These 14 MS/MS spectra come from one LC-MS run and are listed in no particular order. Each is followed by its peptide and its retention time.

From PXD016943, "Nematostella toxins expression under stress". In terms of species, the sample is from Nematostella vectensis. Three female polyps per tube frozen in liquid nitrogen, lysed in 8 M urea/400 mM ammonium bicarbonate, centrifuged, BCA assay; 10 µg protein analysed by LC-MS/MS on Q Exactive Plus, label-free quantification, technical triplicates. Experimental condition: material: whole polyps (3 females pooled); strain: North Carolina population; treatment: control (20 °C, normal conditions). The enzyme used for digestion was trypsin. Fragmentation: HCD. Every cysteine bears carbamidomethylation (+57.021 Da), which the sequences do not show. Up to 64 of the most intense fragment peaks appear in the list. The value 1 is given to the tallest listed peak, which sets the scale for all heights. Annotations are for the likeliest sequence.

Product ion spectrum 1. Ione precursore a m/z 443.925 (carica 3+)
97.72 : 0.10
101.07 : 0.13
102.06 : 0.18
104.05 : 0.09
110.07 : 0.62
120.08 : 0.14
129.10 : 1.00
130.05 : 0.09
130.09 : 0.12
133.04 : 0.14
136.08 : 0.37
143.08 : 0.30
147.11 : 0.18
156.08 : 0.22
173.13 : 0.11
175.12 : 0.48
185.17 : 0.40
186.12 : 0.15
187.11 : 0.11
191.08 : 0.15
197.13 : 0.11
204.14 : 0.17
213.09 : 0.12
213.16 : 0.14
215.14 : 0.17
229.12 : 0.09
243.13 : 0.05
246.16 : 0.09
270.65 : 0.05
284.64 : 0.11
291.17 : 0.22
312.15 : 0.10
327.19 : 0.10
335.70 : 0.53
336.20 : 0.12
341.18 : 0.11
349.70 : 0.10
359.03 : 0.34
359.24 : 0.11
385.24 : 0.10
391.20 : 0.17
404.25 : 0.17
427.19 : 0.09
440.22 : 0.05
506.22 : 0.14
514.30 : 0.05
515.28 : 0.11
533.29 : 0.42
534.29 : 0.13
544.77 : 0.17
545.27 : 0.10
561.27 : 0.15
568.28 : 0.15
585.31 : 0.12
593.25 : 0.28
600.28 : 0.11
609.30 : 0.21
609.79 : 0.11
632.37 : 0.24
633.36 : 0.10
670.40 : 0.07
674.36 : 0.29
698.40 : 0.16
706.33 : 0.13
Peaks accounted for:
147.11 → y1 +K
204.14 → y2 +G
291.17 → y3 +S
404.25 → y4 +L
533.29 → y5 +E
632.37 → y6 +V
585.31 → b5
698.40 → b6 +I
349.70 → b6²⁺
129.10 → y1-H2O
130.09 → y1-NH3
186.12 → y2-H2O
187.11 → y2-NH3
515.28 → y5-H2O
568.28 → b5-NH3
284.64 → b5-NH3²⁺
341.18 → b6-NH3²⁺
670.40 → a6
102.06 → imm E
Best hit: KRDANIVELSGK
Chance of being right: 0.99
Runners-up: none
Eluted at 37.7 min

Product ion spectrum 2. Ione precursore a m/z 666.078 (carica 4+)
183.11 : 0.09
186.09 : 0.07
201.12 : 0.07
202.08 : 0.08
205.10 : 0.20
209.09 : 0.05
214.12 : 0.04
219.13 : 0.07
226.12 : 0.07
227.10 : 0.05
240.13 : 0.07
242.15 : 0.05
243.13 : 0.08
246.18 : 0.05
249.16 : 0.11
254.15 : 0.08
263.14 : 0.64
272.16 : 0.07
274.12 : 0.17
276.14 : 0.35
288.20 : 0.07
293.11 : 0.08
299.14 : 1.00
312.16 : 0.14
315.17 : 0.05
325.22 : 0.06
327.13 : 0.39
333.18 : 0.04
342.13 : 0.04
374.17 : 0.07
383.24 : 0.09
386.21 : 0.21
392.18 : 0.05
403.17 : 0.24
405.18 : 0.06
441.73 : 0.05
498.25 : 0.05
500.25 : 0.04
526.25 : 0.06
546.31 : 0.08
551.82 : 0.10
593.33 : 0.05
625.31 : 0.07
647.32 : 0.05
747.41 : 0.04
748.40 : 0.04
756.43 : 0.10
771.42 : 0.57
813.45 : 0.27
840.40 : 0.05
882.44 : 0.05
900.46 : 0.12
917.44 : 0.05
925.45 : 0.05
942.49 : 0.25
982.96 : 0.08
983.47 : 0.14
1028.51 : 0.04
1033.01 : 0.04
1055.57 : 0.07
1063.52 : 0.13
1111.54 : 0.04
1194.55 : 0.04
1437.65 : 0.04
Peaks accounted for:
246.18 → y2 +VK
383.24 → y3 +H
546.31 → y4 +Y
771.42 → y6 +PQ
386.21 → y6²⁺
900.46 → y7 +E
1063.52 → y8 +Y
1437.65 → y11 +DQM
840.40 → y13²⁺ +NK
925.45 → y15²⁺ +AV
982.96 → y16²⁺ +D
1111.54 → y19²⁺ +GTV
327.13 → b2 +YY
882.44 → y7-H2O
441.73 → y7-H2O²⁺
299.14 → a2
254.15 → internal-LGT-H2O
272.16 → internal-LGT
526.25 → internal-PQYH
625.31 → internal-PQYHV
983.47 → y16²⁺ 13C
Best hit: YYLGTVDAVNKDQMYEPQYHVK
Chance of being right: 0.99
Runners-up: none
Eluted at 83.9 min

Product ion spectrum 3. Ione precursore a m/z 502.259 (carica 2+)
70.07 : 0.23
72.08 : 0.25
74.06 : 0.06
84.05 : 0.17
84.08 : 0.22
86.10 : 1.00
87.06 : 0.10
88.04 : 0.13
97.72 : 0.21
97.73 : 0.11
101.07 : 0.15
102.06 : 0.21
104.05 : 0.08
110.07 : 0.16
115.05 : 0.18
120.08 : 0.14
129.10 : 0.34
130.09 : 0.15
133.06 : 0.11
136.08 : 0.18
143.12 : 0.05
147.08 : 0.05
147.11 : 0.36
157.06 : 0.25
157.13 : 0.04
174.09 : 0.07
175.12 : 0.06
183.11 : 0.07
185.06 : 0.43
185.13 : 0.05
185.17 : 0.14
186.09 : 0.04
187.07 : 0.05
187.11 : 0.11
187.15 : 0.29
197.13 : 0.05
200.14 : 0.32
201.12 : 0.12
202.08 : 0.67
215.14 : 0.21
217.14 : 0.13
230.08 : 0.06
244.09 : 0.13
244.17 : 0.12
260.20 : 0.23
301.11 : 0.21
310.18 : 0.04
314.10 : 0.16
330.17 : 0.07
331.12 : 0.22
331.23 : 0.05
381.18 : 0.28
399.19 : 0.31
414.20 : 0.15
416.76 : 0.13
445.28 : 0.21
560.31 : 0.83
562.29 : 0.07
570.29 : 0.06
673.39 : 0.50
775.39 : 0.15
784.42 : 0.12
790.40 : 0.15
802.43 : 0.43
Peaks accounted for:
147.11 → y1 +K
260.20 → y2 +L
331.23 → y3 +A
445.28 → y4 +N
560.31 → y5 +D
673.39 → y6 +I
802.43 → y7 +E
202.08 → b2 +SN
331.12 → b3 +E
129.10 → y1-H2O
130.09 → y1-NH3
784.42 → y7-H2O
185.06 → b2-NH3
314.10 → b3-NH3
174.09 → a2
157.13 → internal-AL-CO
185.13 → internal-AL
186.09 → internal-NA
230.08 → internal-DN
244.09 → internal-NE
301.11 → internal-DNA
414.20 → internal-IDNA
84.05 → imm E-H2O
84.08 → imm K-NH3
86.10 → imm L/I
87.06 → imm N
88.04 → imm D
102.06 → imm E
Best hit: SNEIDNALK
Chance of being right: 0.99
Runners-up: none
Eluted at 44.8 min

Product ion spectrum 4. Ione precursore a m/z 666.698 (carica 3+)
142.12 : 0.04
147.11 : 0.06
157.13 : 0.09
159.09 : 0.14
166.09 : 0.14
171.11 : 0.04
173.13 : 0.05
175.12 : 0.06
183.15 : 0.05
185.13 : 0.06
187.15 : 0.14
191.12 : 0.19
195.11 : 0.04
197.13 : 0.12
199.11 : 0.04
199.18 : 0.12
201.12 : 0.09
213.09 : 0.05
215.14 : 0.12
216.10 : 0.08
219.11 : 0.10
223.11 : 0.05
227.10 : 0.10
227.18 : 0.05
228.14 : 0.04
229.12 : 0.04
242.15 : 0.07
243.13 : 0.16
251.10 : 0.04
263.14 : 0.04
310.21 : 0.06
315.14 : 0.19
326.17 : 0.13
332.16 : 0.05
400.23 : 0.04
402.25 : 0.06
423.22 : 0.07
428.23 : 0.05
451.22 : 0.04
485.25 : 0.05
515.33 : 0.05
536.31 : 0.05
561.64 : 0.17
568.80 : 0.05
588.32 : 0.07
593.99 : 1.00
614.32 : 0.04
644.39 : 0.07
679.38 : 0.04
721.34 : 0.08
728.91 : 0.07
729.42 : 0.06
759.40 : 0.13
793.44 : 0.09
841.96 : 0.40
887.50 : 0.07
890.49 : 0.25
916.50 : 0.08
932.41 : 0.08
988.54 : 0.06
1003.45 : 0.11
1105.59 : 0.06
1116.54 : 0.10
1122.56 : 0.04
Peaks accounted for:
175.12 → y1 +R
402.25 → y3 +LN
515.33 → y4 +L
644.39 → y5 +E
759.40 → y6 +D
887.50 → y7 +K
988.54 → y8 +T
679.38 → y11²⁺ +IQQ
728.91 → y12²⁺ +V
793.44 → y13²⁺ +E
841.96 → y14²⁺ +P
561.64 → y14³⁺
890.49 → y15²⁺ +P
593.99 → y15³⁺
219.11 → b2 +FA
614.32 → y10-NH3²⁺
191.12 → a2
326.17 → internal-PEV
423.22 → internal-PPEV
536.31 → internal-PPEVI
Best hit: FAPPEVIQQTKDELLNR
Chance of being right: 0.99
Runners-up: none
Eluted at 104.6 min

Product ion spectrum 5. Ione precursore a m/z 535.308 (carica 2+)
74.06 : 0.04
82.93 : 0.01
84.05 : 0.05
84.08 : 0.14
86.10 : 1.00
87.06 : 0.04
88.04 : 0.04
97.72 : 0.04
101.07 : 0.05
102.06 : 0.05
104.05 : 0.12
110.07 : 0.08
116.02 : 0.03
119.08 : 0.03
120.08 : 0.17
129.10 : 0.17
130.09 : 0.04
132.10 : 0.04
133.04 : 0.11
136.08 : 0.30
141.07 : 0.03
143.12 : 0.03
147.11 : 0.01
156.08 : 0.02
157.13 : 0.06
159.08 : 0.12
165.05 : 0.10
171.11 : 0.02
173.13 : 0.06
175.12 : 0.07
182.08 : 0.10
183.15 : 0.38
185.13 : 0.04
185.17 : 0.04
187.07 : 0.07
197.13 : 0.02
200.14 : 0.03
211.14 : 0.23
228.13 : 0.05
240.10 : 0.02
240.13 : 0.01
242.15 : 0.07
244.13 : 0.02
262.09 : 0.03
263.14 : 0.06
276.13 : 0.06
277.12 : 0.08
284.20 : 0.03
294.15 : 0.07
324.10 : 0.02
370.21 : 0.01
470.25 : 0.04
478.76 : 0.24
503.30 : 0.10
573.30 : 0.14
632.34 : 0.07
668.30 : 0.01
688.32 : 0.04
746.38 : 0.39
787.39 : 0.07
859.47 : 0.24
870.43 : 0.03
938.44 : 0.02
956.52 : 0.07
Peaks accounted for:
175.12 → y1 +R
503.30 → y4 +SQI
632.34 → y5 +E
746.38 → y6 +N
859.47 → y7 +I
956.52 → y8 +P
478.76 → y8²⁺
211.14 → b2 +LP
470.25 → y8-NH3²⁺
183.15 → a2
200.14 → internal-IN-CO
228.13 → internal-IN
242.15 → internal-QI
84.05 → imm E-H2O
86.10 → imm L/I
87.06 → imm N
101.07 → imm Q
102.06 → imm E
Best hit: LPINESQIR
Chance of being right: 0.99
Runners-up: none
Eluted at 47.2 min

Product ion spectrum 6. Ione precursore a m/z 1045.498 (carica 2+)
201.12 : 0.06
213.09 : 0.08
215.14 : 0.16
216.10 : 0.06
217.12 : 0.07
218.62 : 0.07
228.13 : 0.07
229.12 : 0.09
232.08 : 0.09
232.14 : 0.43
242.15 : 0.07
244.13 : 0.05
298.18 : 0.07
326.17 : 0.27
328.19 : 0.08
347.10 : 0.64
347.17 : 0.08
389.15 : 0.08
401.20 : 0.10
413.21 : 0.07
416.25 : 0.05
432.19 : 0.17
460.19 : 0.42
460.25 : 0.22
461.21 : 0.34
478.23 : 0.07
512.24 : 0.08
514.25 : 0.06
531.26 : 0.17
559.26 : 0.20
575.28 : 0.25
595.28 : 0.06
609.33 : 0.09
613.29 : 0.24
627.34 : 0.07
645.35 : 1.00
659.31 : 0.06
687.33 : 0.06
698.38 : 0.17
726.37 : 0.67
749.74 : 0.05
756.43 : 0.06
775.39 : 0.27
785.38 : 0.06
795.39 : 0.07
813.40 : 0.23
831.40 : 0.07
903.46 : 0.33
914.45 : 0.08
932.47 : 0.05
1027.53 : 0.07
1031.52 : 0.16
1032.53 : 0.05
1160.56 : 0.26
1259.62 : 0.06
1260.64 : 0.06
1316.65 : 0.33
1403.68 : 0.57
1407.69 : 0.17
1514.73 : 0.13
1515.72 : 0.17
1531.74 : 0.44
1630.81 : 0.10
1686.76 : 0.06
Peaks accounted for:
232.14 → y2 +GR
347.17 → y3 +D
460.25 → y4 +L
575.28 → y5 +D
775.39 → y7 +SL
903.46 → y9 +GA
1031.52 → y10 +Q
1160.56 → y11 +E
1259.62 → y12 +V
1316.65 → y13 +G
1403.68 → y14 +S
1531.74 → y15 +Q
1630.81 → y16 +V
232.08 → b2 +AC
347.10 → b3 +D
460.19 → b4 +L
559.26 → b5 +V
1515.72 → b15
1514.73 → y15-NH3
432.19 → a4
531.26 → a5
201.12 → internal-SL
216.10 → internal-QS
228.13 → internal-VQ
229.12 → internal-DL
328.19 → internal-DLV
389.15 → internal-CDL
Best hit: ACDLVQSGVEQGASLDLDGR
Chance of being right: 0.99
Runners-up: none
Eluted at 98.2 min

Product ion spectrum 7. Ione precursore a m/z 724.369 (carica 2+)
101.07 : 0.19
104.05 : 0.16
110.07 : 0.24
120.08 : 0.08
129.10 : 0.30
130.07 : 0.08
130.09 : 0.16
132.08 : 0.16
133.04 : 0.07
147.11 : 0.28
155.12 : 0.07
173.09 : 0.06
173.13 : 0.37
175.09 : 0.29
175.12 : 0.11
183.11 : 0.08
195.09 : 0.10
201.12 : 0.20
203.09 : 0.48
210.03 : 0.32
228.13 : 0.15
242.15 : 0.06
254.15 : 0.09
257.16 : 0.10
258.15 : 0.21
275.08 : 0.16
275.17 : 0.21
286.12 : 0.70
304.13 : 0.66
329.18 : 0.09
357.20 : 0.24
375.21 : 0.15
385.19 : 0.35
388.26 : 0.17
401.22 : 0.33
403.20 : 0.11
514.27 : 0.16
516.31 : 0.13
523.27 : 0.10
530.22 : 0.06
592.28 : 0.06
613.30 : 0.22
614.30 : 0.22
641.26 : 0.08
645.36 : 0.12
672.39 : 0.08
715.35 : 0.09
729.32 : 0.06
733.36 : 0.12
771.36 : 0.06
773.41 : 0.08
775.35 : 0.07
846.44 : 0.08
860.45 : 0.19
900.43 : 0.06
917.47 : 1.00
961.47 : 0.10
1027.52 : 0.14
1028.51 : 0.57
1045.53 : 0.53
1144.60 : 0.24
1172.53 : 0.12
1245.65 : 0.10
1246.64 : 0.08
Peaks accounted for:
147.11 → y1 +K
275.17 → y2 +Q
388.26 → y3 +I
516.31 → y4 +Q
645.36 → y5 +E
773.41 → y6 +Q
860.45 → y7 +S
917.47 → y8 +G
1045.53 → y9 +Q
523.27 → y9²⁺
1144.60 → y10 +V
1245.65 → y11 +T
203.09 → b2 +MA
304.13 → b3 +T
403.20 → b4 +V
129.10 → y1-H2O
130.09 → y1-NH3
257.16 → y2-H2O
258.15 → y2-NH3
1027.52 → y9-H2O
1028.51 → y9-NH3
514.27 → y9-H2O²⁺
286.12 → b3-H2O
385.19 → b4-H2O
175.09 → a2
375.21 → a4
173.09 → internal-AT
173.13 → internal-TV-CO
183.11 → internal-TV-H2O
201.12 → internal-TV
228.13 → internal-VQ
242.15 → internal-QI
329.18 → internal-TVQ
101.07 → imm Q
104.05 → imm M
Best hit: MATVQGSQEQIQK
Chance of being right: 0.99
Runners-up: none
Eluted at 40.8 min

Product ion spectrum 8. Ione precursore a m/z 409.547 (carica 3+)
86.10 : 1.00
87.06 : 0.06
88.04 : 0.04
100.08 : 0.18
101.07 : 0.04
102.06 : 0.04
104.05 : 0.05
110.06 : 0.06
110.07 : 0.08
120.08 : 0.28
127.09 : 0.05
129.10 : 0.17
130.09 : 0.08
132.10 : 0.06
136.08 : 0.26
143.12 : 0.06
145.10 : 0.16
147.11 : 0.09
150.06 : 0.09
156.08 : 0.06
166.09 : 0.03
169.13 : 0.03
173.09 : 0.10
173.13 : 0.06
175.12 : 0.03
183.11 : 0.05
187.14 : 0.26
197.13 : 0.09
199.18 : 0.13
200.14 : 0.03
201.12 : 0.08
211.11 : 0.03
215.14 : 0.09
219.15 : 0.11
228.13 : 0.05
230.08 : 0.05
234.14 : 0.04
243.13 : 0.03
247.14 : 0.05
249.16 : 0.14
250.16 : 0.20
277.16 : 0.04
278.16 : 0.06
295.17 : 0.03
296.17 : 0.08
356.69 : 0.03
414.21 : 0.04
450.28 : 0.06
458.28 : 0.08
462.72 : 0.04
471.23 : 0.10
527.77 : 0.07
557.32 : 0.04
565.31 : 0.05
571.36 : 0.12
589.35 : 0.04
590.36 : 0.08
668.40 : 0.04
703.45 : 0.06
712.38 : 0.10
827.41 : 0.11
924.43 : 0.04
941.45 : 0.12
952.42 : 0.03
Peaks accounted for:
147.11 → y1 +K
450.28 → y3 +RF
565.31 → y4 +D
712.38 → y5 +F
356.69 → y5²⁺
827.41 → y6 +D
414.21 → y6²⁺
941.45 → y7 +N
471.23 → y7²⁺
527.77 → y8²⁺ +L
173.09 → b2 +AT
129.10 → y1-H2O
130.09 → y1-NH3
277.16 → y2-NH3
924.43 → y7-NH3
462.72 → y7-NH3²⁺
145.10 → a2
187.14 → internal-TL-CO
197.13 → internal-TL-H2O
200.14 → internal-LN-CO
215.14 → internal-TL
228.13 → internal-LN
230.08 → internal-ND
86.10 → imm L/I
87.06 → imm N
88.04 → imm D
120.08 → imm F
Best hit: ATLNDFDRFK
Chance of being right: 0.99
Runners-up: none
Eluted at 71.2 min

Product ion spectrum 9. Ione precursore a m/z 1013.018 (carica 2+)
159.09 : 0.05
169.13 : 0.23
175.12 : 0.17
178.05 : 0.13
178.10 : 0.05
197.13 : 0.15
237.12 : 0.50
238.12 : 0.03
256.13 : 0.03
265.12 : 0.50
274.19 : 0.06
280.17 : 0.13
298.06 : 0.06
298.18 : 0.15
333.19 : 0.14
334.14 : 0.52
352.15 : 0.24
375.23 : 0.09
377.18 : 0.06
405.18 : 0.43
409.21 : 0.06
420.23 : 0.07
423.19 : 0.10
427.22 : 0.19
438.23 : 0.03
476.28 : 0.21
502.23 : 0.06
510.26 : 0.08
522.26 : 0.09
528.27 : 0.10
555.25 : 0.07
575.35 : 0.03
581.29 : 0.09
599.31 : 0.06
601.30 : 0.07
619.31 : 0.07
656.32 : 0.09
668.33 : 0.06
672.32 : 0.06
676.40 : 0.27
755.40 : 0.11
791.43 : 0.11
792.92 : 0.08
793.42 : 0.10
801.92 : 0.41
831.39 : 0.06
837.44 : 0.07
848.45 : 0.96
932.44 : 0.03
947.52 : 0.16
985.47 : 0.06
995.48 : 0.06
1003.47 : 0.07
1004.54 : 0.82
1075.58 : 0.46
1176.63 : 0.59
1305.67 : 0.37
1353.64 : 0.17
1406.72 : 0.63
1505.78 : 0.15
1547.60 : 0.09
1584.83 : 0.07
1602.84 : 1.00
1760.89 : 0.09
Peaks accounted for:
175.12 → y1 +R
274.19 → y2 +V
375.23 → y3 +T
476.28 → y4 +T
575.35 → y5 +V
676.40 → y6 +T
791.43 → y7 +D
848.45 → y8 +G
947.52 → y9 +V
1004.54 → y10 +G
1075.58 → y11 +A
1176.63 → y12 +T
1305.67 → y13 +E
1406.72 → y14 +T
1505.78 → y15 +V
1602.84 → y16 +P
801.92 → y16²⁺
837.44 → y17²⁺ +A
265.12 → b2 +TY
352.15 → b3 +S
423.19 → b4 +A
619.31 → b6 +PV
1584.83 → y16-H2O
792.92 → y16-H2O²⁺
334.14 → b3-H2O
405.18 → b4-H2O
502.23 → b5-H2O
601.30 → b6-H2O
831.39 → b8-H2O
932.44 → b9-H2O
1003.47 → b10-H2O
237.12 → a2
169.13 → internal-PV-CO
197.13 → internal-PV
256.13 → internal-SAP
280.17 → internal-PVT-H2O
298.18 → internal-PVT
427.22 → internal-PVTE
528.27 → internal-PVTET
599.31 → internal-PVTETA
793.42 → y16-H2O²⁺ 13C
Best hit: TYSAPVTETAGVGDTVTTVR
Chance of being right: 0.99
Runners-up: none
Eluted at 80.9 min

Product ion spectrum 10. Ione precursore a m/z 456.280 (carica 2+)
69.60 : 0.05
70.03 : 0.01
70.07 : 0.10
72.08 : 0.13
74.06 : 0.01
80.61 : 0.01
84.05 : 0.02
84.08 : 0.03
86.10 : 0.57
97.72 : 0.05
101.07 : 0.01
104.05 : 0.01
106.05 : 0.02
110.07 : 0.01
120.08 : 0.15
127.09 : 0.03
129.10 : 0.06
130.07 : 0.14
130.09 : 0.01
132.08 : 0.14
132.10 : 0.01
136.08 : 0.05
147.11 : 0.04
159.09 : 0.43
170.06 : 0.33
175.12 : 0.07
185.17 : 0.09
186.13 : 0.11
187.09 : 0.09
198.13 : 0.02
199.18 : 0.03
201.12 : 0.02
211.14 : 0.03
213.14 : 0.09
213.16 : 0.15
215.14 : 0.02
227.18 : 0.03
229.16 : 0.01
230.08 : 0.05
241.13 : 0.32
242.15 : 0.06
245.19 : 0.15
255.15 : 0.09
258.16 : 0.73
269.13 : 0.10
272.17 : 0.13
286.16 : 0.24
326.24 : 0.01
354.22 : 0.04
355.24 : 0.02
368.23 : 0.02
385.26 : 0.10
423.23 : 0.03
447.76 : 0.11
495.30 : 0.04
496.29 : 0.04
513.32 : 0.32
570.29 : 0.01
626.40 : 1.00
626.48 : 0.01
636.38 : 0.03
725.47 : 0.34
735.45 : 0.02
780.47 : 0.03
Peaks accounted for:
175.12 → y1 +R
272.17 → y2 +P
385.26 → y3 +I
513.32 → y4 +Q
626.40 → y5 +I
725.47 → y6 +V
286.16 → b2 +WV
255.15 → y2-NH3
368.23 → y3-NH3
495.30 → y4-H2O
496.29 → y4-NH3
258.16 → a2
447.76 → precursor-NH3²⁺
185.17 → internal-VI-CO
211.14 → internal-IP
213.16 → internal-VI
355.24 → internal-IQI
70.07 → imm P
72.08 → imm V
84.05 → imm Q-NH3
86.10 → imm L/I
101.07 → imm Q
159.09 → imm W
Best hit: WVIQIPR
Chance of being right: 0.99
Runners-up: none
Eluted at 96.6 min

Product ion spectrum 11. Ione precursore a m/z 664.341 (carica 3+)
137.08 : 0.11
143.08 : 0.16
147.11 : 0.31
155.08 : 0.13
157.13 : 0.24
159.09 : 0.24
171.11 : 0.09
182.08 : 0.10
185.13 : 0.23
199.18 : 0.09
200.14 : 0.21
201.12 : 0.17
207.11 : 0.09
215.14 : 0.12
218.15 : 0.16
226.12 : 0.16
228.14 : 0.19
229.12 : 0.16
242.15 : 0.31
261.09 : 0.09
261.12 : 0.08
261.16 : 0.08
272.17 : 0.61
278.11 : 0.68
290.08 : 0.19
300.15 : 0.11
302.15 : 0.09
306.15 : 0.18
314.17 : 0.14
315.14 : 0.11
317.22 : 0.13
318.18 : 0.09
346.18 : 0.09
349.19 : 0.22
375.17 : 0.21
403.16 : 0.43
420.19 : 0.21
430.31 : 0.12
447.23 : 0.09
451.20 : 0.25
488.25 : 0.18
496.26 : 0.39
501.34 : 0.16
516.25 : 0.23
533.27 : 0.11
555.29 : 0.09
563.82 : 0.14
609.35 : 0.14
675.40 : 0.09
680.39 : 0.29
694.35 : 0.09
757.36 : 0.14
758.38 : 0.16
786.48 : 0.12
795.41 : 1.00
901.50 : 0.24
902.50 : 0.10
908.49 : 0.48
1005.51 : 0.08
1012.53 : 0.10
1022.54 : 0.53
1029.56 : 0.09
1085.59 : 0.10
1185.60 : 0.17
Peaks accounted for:
147.11 → y1 +K
317.22 → y3 +GI
430.31 → y4 +L
501.34 → y5 +A
786.48 → y8 +DAV
901.50 → y9 +D
1029.56 → y10 +Q
563.82 → y11²⁺ +P
290.08 → b2 +CE
403.16 → b3 +L
516.25 → b4 +L
1012.53 → y10-NH3
555.29 → y11-NH3²⁺
375.17 → a3
488.25 → a4
242.15 → internal-AVA
Best hit: CELLYEGPQDDAVALGIK
Chance of being right: 0.90
Runners-up: none
Eluted at 110.8 min

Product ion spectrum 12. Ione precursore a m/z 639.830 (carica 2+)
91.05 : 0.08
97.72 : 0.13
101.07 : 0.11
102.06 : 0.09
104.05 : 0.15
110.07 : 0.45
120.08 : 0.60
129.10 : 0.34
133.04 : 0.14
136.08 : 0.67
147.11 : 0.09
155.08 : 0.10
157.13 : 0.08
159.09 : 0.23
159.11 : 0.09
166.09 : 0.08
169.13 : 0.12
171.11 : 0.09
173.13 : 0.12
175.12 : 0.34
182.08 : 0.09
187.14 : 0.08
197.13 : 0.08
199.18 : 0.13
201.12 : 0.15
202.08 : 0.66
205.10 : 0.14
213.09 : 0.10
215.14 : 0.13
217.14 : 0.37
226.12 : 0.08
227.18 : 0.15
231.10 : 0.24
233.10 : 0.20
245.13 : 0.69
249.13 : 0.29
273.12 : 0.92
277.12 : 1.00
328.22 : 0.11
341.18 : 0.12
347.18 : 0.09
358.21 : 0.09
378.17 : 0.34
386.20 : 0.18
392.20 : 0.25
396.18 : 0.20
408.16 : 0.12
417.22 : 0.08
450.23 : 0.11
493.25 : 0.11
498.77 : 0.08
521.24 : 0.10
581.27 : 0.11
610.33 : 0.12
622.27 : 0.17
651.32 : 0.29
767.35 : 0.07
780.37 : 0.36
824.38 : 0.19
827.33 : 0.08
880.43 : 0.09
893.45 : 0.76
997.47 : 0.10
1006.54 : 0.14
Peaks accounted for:
175.12 → y1 +R
417.22 → y4 +GNA
651.32 → y6 +SF
780.37 → y7 +E
893.45 → y8 +L
1006.54 → y9 +I
202.08 → b2 +SN
273.12 → b3 +A
386.20 → b4 +I
358.21 → a4
102.06 → imm E
120.08 → imm F
Best hit: SNAILESFGNAR
Chance of being right: 0.99
Runners-up: none
Eluted at 84.5 min

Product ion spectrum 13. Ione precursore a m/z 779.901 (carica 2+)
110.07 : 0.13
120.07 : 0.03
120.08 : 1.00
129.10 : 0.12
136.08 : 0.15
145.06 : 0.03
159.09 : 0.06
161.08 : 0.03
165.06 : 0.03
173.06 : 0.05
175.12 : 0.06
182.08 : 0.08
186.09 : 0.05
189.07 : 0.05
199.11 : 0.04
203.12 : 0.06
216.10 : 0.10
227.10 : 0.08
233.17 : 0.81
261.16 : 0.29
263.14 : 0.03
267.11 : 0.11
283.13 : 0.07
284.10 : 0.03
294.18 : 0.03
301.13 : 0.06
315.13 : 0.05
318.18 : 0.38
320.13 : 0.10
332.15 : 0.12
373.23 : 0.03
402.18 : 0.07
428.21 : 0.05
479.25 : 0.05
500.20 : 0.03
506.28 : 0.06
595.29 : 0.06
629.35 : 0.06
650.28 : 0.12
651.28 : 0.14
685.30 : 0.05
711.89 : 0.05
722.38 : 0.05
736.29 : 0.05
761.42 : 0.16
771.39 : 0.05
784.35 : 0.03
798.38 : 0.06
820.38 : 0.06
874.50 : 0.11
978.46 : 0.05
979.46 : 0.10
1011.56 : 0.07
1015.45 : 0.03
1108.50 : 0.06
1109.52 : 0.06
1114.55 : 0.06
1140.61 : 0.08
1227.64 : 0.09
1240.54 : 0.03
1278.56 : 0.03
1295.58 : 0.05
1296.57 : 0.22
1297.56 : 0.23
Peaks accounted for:
175.12 → y1 +R
761.42 → y7
874.50 → y8 +L
1011.56 → y9 +H
506.28 → y9²⁺
1140.61 → y10 +E
722.38 → y13²⁺ +FGV
320.13 → b3 +DFG
685.30 → b6 +VEH
798.38 → b7 +L
771.39 → precursor-NH3²⁺
110.07 → imm H
120.08 → imm F
Best hit: DFGVEHLSSGELLR
Chance of being right: 0.99
Runners-up: none
Eluted at 96.4 min

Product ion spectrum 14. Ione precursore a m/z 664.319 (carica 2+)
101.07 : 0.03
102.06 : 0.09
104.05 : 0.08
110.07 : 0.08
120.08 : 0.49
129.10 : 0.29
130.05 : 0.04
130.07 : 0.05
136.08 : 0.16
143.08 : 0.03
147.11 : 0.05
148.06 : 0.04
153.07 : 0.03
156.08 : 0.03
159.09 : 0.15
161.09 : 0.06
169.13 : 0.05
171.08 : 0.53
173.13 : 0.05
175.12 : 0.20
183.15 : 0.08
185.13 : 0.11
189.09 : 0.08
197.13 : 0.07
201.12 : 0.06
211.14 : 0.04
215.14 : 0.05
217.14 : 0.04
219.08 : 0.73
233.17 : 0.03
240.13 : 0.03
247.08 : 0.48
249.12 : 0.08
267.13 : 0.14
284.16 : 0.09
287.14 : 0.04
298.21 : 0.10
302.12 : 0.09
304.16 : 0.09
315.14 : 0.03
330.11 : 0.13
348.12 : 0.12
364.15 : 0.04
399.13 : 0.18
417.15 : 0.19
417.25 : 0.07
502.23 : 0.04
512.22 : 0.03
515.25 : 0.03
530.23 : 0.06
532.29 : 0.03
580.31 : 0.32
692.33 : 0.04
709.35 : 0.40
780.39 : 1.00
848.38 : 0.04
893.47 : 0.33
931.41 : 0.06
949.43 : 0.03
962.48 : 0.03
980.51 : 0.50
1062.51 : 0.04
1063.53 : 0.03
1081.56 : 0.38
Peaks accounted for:
175.12 → y1 +R
304.16 → y2 +E
417.25 → y3 +I
580.31 → y4 +Y
709.35 → y5 +E
780.39 → y6 +A
893.47 → y7 +L
980.51 → y8 +S
1081.56 → y9 +T
247.08 → b2 +DM
348.12 → b3 +T
287.14 → y2-NH3
330.11 → b3-H2O
417.15 → b4-H2O
530.23 → b5-H2O
219.08 → a2
161.09 → internal-TS-CO
171.08 → internal-TS-H2O
173.13 → internal-SL-CO
185.13 → internal-LA
189.09 → internal-TS
201.12 → internal-SL
364.15 → internal-AEY
102.06 → imm E
104.05 → imm M
136.08 → imm Y
Best hit: DMTSLAEYIER
Chance of being right: 0.99
Runners-up: none
Eluted at 115.0 min